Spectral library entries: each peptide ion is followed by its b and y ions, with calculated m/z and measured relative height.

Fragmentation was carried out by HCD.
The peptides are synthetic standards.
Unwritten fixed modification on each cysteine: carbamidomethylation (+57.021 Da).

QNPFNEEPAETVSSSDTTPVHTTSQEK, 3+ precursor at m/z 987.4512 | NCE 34
Peak: 147.113, Intensity: 0.21 y1;
Peak: 243.109, Intensity: 0.64 b2;
Peak: 340.162, Intensity: 0.15 b3;
Peak: 513.764, Intensity: 0.26 y9++;
Peak: 693.341, Intensity: 0.40 y6;
Peak: 830.400, Intensity: 0.54 y7;
Peak: 1026.521, Intensity: 1.00 y9;
Peak: 1051.498, Intensity: 0.65 y20++;
Peak: 1228.617, Intensity: 0.19 y11;
Peak: 1517.708, Intensity: 0.26 y14;
Peak: 1604.740, Intensity: 0.42 y15

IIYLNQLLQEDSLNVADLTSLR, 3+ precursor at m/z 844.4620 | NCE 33
Peak: 175.119, Intensity: 0.25 y1;
Peak: 227.175, Intensity: 0.30 b2;
Peak: 288.203, Intensity: 0.03 y2;
Peak: 375.235, Intensity: 0.11 y3;
Peak: 390.239, Intensity: 0.24 b3;
Peak: 476.283, Intensity: 0.13 y4;
Peak: 503.323, Intensity: 0.04 b4;
Peak: 589.367, Intensity: 0.40 y5;
Peak: 617.366, Intensity: 0.06 b5;
Peak: 704.394, Intensity: 0.33 y6;
Peak: 745.424, Intensity: 0.20 b6;
Peak: 775.431, Intensity: 1.00 y7;
Peak: 858.508, Intensity: 0.19 b7;
Peak: 874.499, Intensity: 0.35 y8;
Peak: 988.542, Intensity: 0.57 y9;
Peak: 1101.626, Intensity: 0.23 y10;
Peak: 1188.658, Intensity: 0.08 y11;
Peak: 1228.694, Intensity: 0.06 b10;
Peak: 1303.685, Intensity: 0.24 y12;
Peak: 1432.728, Intensity: 0.16 y13;
Peak: 1560.786, Intensity: 0.05 y14

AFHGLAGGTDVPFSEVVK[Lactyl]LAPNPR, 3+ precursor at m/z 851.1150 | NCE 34
Peak: 175.119, Intensity: 0.50 y1;
Peak: 272.172, Intensity: 0.15 y2;
Peak: 386.215, Intensity: 0.09 y3;
Peak: 483.267, Intensity: 1.00 y4;
Peak: 526.277, Intensity: 0.14 b5;
Peak: 554.305, Intensity: 0.87 y5;
Peak: 597.314, Intensity: 0.10 b6;
Peak: 667.389, Intensity: 0.48 y6;
Peak: 867.505, Intensity: 0.39 y7;
Peak: 927.432, Intensity: 0.36 b10;
Peak: 966.573, Intensity: 0.39 y8;
Peak: 1026.500, Intensity: 0.86 b11;
Peak: 1065.641, Intensity: 0.08 y9;
Peak: 1194.684, Intensity: 0.07 y10;
Peak: 1270.621, Intensity: 0.07 b13;
Peak: 1281.716, Intensity: 0.17 y11;
Peak: 1525.837, Intensity: 0.10 y13;
Peak: 1585.765, Intensity: 0.07 b16

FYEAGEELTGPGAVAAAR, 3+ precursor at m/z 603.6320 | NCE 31
Peak: 175.119, Intensity: 1.00 y1;
Peak: 311.139, Intensity: 0.24 b2;
Peak: 317.193, Intensity: 0.13 y3;
Peak: 356.709, Intensity: 0.35 y8++;
Peak: 385.219, Intensity: 0.18 y9++;
Peak: 388.230, Intensity: 0.55 y4;
Peak: 487.299, Intensity: 0.44 y5;
Peak: 492.285, Intensity: 0.07 y11++;
Peak: 511.219, Intensity: 0.07 b4;
Peak: 558.336, Intensity: 0.14 y6;
Peak: 568.240, Intensity: 0.28 b5;
Peak: 615.357, Intensity: 0.40 y7;
Peak: 685.357, Intensity: 0.02 y15++;
Peak: 697.283, Intensity: 0.17 b6;
Peak: 712.410, Intensity: 0.91 y8;
Peak: 769.432, Intensity: 0.44 y9;
Peak: 826.325, Intensity: 0.21 b7;
Peak: 831.410, Intensity: 0.18 y17++;
Peak: 870.479, Intensity: 0.25 y10;
Peak: 939.409, Intensity: 0.06 b8;
Peak: 983.563, Intensity: 0.08 y11;
Peak: 1097.479, Intensity: 0.07 b10;
Peak: 1112.606, Intensity: 0.02 y12

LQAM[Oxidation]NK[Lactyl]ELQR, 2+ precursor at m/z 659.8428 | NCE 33
Peak: 175.119, Intensity: 0.12 y1;
Peak: 242.150, Intensity: 0.44 b2;
Peak: 303.178, Intensity: 0.06 y2;
Peak: 313.187, Intensity: 0.03 b3;
Peak: 416.262, Intensity: 0.05 y3;
Peak: 430.235, Intensity: 0.01 y6++;
Peak: 539.271, Intensity: 0.06 y8++;
Peak: 545.304, Intensity: 0.03 y4;
Peak: 603.301, Intensity: 0.06 y9++;
Peak: 745.420, Intensity: 0.03 y5;
Peak: 859.463, Intensity: 0.07 y6;
Peak: 1006.499, Intensity: 0.04 y7;
Peak: 1077.536, Intensity: 1.00 y8;
Peak: 1205.594, Intensity: 0.03 y9

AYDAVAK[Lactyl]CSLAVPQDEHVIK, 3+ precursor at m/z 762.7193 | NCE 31
Peak: 147.113, Intensity: 0.13 y1;
Peak: 235.108, Intensity: 0.30 b2;
Peak: 260.197, Intensity: 0.06 y2;
Peak: 350.135, Intensity: 0.57 b3;
Peak: 359.265, Intensity: 0.02 y3;
Peak: 396.200, Intensity: 0.02 b7++;
Peak: 421.172, Intensity: 0.16 b4;
Peak: 434.730, Intensity: 0.01 y7++;
Peak: 476.216, Intensity: 0.01 b8++;
Peak: 483.256, Intensity: 0.44 y8++;
Peak: 496.324, Intensity: 0.06 y4;
Peak: 520.240, Intensity: 0.13 b5;
Peak: 532.790, Intensity: 0.01 y9++;
Peak: 576.274, Intensity: 0.03 b10++;
Peak: 591.277, Intensity: 0.04 b6;
Peak: 611.792, Intensity: 0.01 b11++;
Peak: 625.367, Intensity: 0.09 y5;
Peak: 740.394, Intensity: 0.04 y6;
Peak: 791.393, Intensity: 0.05 b7;
Peak: 868.452, Intensity: 0.09 y7;
Peak: 883.959, Intensity: 0.01 y15++;
Peak: 965.505, Intensity: 1.00 y8;
Peak: 969.012, Intensity: 0.01 y17++;
Peak: 1038.456, Intensity: 0.01 b9;
Peak: 1064.573, Intensity: 0.16 y9;
Peak: 1135.611, Intensity: 0.10 y10;
Peak: 1151.540, Intensity: 0.03 b10;
Peak: 1248.695, Intensity: 0.04 y11;
Peak: 1335.727, Intensity: 0.03 y12

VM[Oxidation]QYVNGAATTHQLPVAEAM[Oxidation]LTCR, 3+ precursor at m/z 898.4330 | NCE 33
Peak: 175.119, Intensity: 0.87 y1;
Peak: 247.111, Intensity: 1.00 b2;
Peak: 375.170, Intensity: 0.83 b3;
Peak: 538.233, Intensity: 0.40 b4;
Peak: 971.977, Intensity: 0.21 y18++;
Peak: 1224.094, Intensity: 0.23 y22++

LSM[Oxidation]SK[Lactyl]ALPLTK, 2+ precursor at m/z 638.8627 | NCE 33
Peak: 147.113, Intensity: 0.29 y1;
Peak: 201.123, Intensity: 0.12 b2;
Peak: 248.160, Intensity: 0.24 y2;
Peak: 348.159, Intensity: 0.04 b3;
Peak: 361.245, Intensity: 0.05 y3;
Peak: 435.191, Intensity: 0.09 b4;
Peak: 458.297, Intensity: 1.00 y4;
Peak: 538.805, Intensity: 0.04 y9++;
Peak: 565.810, Intensity: 0.40 b10++;
Peak: 571.381, Intensity: 0.24 y5;
Peak: 642.419, Intensity: 0.35 y6;
Peak: 706.344, Intensity: 0.06 b6;
Peak: 819.428, Intensity: 0.03 b7;
Peak: 842.535, Intensity: 0.13 y7;
Peak: 929.567, Intensity: 0.44 y8;
Peak: 1076.602, Intensity: 0.07 y9;
Peak: 1130.613, Intensity: 0.03 b10;
Peak: 1163.634, Intensity: 0.06 y10

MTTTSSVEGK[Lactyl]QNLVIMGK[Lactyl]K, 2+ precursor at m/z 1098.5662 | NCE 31
Peak: 147.113, Intensity: 0.56 y1;
Peak: 233.095, Intensity: 0.64 b2;
Peak: 347.229, Intensity: 0.04 y2;
Peak: 404.250, Intensity: 1.00 y3;
Peak: 435.191, Intensity: 0.02 b4;
Peak: 535.291, Intensity: 0.60 y4;
Peak: 609.255, Intensity: 0.05 b6;
Peak: 648.375, Intensity: 0.68 y5;
Peak: 725.348, Intensity: 0.06 b13++;
Peak: 747.443, Intensity: 0.47 y6;
Peak: 794.442, Intensity: 0.23 y13++;
Peak: 860.527, Intensity: 0.06 y7;
Peak: 974.570, Intensity: 0.42 y8;
Peak: 1102.629, Intensity: 0.08 y9;
Peak: 1302.745, Intensity: 0.15 y10;
Peak: 1359.766, Intensity: 0.55 y11;
Peak: 1449.689, Intensity: 0.05 b13;
Peak: 1488.809, Intensity: 0.43 y12

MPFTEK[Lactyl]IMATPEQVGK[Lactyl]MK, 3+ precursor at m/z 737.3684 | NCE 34
Peak: 147.113, Intensity: 0.43 y1;
Peak: 229.101, Intensity: 0.07 b2;
Peak: 278.153, Intensity: 0.18 y2;
Peak: 376.169, Intensity: 0.09 b3;
Peak: 403.691, Intensity: 0.10 b6++;
Peak: 446.234, Intensity: 0.09 y7++;
Peak: 460.233, Intensity: 0.05 b7++;
Peak: 478.269, Intensity: 0.07 y3;
Peak: 494.760, Intensity: 0.36 y8++;
Peak: 535.291, Intensity: 0.49 y4;
Peak: 545.284, Intensity: 0.03 y9++;
Peak: 606.259, Intensity: 0.12 b5;
Peak: 634.359, Intensity: 0.35 y5;
Peak: 762.418, Intensity: 0.25 y6;
Peak: 806.375, Intensity: 0.51 b6;
Peak: 891.460, Intensity: 0.39 y7;
Peak: 919.459, Intensity: 0.61 b7;
Peak: 988.513, Intensity: 1.00 y8;
Peak: 991.502, Intensity: 0.09 y16++;
Peak: 1050.500, Intensity: 0.12 b8;
Peak: 1089.561, Intensity: 0.16 y9;
Peak: 1121.537, Intensity: 0.09 b9;
Peak: 1160.598, Intensity: 0.05 y10

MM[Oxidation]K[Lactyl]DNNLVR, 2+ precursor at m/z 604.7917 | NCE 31
Peak: 175.119, Intensity: 1.00 y1;
Peak: 251.161, Intensity: 0.07 y4++;
Peak: 274.187, Intensity: 0.17 y2;
Peak: 279.083, Intensity: 0.11 b2;
Peak: 387.271, Intensity: 0.10 y3;
Peak: 465.754, Intensity: 0.08 y7++;
Peak: 479.199, Intensity: 0.09 b3;
Peak: 501.314, Intensity: 0.13 y4;
Peak: 539.271, Intensity: 0.21 y8++;
Peak: 594.226, Intensity: 0.01 b4;
Peak: 615.357, Intensity: 0.33 y5;
Peak: 708.269, Intensity: 0.01 b5;
Peak: 730.384, Intensity: 0.52 y6;
Peak: 822.312, Intensity: 0.04 b6;
Peak: 930.500, Intensity: 0.83 y7;
Peak: 935.396, Intensity: 0.02 b7;
Peak: 1077.536, Intensity: 0.10 y8